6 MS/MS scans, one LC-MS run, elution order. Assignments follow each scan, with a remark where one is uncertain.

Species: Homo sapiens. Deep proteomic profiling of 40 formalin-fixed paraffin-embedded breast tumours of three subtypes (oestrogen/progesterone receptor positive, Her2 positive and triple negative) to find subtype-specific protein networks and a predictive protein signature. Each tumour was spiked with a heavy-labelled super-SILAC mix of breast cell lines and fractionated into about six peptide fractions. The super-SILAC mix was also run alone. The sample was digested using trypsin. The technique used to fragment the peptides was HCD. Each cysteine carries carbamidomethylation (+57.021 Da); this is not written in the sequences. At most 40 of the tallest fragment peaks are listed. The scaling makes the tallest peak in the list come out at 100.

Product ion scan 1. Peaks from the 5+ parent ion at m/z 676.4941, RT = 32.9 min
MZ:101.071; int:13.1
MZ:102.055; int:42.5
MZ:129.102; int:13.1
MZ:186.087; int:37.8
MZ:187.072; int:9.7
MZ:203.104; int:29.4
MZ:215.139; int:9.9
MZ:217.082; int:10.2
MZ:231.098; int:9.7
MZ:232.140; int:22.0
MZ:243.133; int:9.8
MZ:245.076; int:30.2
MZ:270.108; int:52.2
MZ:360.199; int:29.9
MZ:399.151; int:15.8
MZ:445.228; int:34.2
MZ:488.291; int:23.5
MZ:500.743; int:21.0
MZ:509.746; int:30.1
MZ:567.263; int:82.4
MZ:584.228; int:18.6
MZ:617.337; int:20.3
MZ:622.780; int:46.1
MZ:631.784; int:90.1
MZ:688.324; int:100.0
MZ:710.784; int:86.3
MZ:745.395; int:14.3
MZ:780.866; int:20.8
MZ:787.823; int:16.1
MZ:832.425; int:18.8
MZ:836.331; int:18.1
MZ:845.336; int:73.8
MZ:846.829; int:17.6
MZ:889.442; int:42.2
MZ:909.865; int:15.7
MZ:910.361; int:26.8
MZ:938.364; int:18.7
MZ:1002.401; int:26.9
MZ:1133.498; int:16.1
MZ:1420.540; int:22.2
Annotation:
101.071: immonium Q
102.055: immonium E
186.087: internal GQ
187.072: internal EG
203.104: a2
215.139: internal LE-CO
217.082: internal ED-CO
231.098: b2
232.140: y2
243.133: internal LE
245.076: internal ED
270.108: internal PGD
360.199: y3
399.151: internal EPGD
445.228: y8 2+
488.291: y4
500.743: y9-H2O 2+
509.746: y9 2+
567.263: y10 2+
584.228: internal PGDEGQ
617.337: y5
622.780: y11-H2O 2+
631.784: y11 2+
688.324: y12 2+
710.784: b12 2+
745.395: y6
780.866: y14 2+
787.823: b14 2+
832.425: y7
836.331: b15-H2O 2+
845.336: b15 2+
889.442: y8
909.865: b16 2+
910.361: b16 2+ 13C
938.364: b17 2+
1002.401: b18 2+
Suggested sequence: TECEGKREDEGEPGDEGQLEDEGSQEKQGR
Estimated confidence: 99%
Could also be: n/a

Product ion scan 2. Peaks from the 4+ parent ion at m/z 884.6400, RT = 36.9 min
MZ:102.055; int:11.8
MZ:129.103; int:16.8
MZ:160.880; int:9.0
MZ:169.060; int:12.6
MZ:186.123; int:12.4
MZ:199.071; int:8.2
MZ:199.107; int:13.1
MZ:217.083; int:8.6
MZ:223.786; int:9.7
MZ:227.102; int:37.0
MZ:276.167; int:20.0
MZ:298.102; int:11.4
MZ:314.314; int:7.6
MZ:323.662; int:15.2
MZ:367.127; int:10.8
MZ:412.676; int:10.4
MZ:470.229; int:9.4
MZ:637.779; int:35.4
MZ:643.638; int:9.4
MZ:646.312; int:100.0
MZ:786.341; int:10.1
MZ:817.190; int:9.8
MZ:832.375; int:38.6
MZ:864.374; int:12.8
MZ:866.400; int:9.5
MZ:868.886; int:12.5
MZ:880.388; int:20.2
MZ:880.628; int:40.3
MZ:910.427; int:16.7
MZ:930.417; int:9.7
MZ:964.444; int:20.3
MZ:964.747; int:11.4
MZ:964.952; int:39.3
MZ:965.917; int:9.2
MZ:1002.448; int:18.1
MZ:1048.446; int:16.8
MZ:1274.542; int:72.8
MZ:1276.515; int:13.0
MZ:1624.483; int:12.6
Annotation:
102.055: a1
169.060: b2-H2O
186.123: internal GK
199.071: internal ES-H2O
199.107: internal PE-CO
217.083: internal ES
227.102: internal PE
276.167: y2
298.102: b3-H2O
323.662: y6 2+
637.779: y12 2+
646.312: y6
786.341: y15-NH3 2+
832.375: y8
880.388: prec-NH3 4+
964.444: y18 2+
964.952: y18 2+ 13C
1048.446: y10
1274.542: y12
Suggested sequence: EGESEM[+15.9949]EGGSEREGKPEIEGKPESEGEPGSETR
Estimated confidence: 60%
Could also be: other (confidence 40%)

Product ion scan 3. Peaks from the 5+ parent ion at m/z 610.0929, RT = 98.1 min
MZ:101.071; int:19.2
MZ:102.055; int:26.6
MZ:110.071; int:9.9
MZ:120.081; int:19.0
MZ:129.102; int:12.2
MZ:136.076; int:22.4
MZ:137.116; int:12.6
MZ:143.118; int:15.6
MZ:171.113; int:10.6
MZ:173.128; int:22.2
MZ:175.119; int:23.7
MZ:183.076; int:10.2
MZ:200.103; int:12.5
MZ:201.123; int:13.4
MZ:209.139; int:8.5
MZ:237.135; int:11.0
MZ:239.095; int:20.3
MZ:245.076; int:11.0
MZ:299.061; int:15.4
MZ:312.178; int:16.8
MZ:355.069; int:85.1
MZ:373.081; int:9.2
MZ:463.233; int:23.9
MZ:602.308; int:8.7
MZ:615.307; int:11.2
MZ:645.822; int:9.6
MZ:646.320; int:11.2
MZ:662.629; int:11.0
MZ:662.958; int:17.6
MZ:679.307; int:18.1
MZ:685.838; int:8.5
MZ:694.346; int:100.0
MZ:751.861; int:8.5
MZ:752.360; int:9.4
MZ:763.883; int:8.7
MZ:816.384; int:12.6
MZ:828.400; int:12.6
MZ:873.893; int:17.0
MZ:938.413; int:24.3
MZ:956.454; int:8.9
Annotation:
101.071: immonium Q
102.055: immonium E
110.071: immonium H
136.076: immonium Y
175.119: y1
312.178: y2
463.233: y10 3+
602.308: y8 2+
645.822: y9 2+
646.320: y9 2+ 13C
685.838: y10-NH3 2+
694.346: y10 2+
751.861: y11 2+
752.360: y11 2+ 13C
816.384: y12 2+
873.893: y13 2+
938.413: y14 2+
Suggested sequence: SSQVSALGLEAQEDEDPSYKWREEHR
Estimated confidence: 90%
Could also be: n/a

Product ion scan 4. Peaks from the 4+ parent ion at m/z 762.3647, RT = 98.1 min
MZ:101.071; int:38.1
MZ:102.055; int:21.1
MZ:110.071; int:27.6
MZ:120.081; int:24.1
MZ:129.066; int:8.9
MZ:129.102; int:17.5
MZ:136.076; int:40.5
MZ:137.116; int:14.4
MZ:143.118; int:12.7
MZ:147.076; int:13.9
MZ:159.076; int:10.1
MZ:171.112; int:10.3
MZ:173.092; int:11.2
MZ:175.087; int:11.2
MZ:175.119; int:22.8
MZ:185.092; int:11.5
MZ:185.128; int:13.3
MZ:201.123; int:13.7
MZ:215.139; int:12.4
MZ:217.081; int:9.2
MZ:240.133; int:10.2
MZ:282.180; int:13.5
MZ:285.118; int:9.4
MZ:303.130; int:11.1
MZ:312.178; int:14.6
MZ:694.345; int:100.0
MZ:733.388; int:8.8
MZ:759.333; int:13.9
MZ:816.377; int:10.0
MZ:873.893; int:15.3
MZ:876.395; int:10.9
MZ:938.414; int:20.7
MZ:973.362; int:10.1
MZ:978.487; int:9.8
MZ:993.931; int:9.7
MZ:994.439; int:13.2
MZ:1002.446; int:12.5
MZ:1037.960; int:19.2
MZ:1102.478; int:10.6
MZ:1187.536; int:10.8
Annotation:
101.071: immonium Q
102.055: immonium E
110.071: immonium H
136.076: immonium Y
143.118: internal LG-CO
147.076: a2
159.076: internal SA
171.112: internal LG
175.119: y1
185.092: internal PS
185.128: internal AL
285.118: b3-H2O
303.130: b3
312.178: y2
694.345: y10 2+
816.377: y12 2+
873.893: y13 2+
938.414: y14 2+
993.931: y15-NH3 2+
994.439: y15-NH3 2+ 13C
1002.446: y15 2+
1037.960: y16 2+
1102.478: y17 2+
1187.536: y19 2+
Suggested sequence: SSQVSALGLEAQEDEDPSYKWREEHR
Estimated confidence: 90%
Could also be: n/a

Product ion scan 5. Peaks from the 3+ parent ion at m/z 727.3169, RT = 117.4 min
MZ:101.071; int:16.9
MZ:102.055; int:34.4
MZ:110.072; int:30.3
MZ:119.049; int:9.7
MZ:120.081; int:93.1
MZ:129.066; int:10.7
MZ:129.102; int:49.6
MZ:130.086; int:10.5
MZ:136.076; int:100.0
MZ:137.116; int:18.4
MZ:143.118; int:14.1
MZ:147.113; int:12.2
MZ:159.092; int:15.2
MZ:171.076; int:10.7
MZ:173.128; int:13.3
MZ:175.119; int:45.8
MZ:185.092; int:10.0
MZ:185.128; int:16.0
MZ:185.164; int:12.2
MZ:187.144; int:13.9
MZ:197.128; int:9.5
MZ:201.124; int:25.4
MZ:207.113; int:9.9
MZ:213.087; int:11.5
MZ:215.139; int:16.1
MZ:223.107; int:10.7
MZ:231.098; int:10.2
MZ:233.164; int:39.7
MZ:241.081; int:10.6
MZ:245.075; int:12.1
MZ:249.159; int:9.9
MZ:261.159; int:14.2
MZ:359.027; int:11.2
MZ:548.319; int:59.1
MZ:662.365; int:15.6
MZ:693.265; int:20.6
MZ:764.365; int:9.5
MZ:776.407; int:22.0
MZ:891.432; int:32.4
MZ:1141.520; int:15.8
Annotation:
102.055: immonium E
120.081: immonium F
136.076: immonium Y
175.119: y1
233.164: a2
245.075: internal DE
261.159: b2
548.319: y4
662.365: y5
776.407: y6
891.432: y7
1141.520: y9
Suggested sequence: FLGSNDEEM[+15.9949]SYDNNPYIR
Estimated confidence: 90%
Could also be: n/a

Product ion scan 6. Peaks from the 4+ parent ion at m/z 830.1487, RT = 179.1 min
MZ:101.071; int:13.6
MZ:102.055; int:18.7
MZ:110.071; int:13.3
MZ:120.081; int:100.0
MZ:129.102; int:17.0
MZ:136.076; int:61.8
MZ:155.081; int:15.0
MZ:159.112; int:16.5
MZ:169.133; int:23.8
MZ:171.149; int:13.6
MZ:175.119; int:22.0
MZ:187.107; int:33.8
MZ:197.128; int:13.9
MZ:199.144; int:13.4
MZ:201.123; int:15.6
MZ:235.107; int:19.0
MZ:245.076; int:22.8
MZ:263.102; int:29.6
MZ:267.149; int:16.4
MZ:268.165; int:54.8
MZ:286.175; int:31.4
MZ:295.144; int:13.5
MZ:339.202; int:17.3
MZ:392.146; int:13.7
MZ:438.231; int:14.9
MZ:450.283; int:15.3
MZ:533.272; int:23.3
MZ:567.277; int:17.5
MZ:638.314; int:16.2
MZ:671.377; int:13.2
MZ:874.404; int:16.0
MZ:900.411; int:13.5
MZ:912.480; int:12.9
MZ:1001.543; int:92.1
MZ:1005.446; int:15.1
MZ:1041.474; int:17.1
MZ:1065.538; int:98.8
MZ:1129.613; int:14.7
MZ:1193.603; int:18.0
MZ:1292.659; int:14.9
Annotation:
101.071: immonium Q
102.055: immonium E
120.081: immonium F
136.076: immonium Y
155.081: internal GP
159.112: a2
169.133: internal PV-CO
171.149: internal VV-CO
175.119: y1
187.107: b2
197.128: internal PV
199.144: internal VV
235.107: internal FD-CO
245.076: internal DE
263.102: internal FD
268.165: b3-H2O
286.175: b3
392.146: internal FDE
450.283: y3
533.272: y8 2+
567.277: internal PSGPVE
671.377: b7
874.404: y13 2+
912.480: b10
1001.543: y8-CH4SO
1005.446: y15 2+
1065.538: y8
1193.603: y9
1292.659: y10-CH4SO
Suggested sequence: VSVVANTPSGPVEAFDFDEYQPEM[+15.9949]LEKFR
Estimated confidence: 90%
Could also be: n/a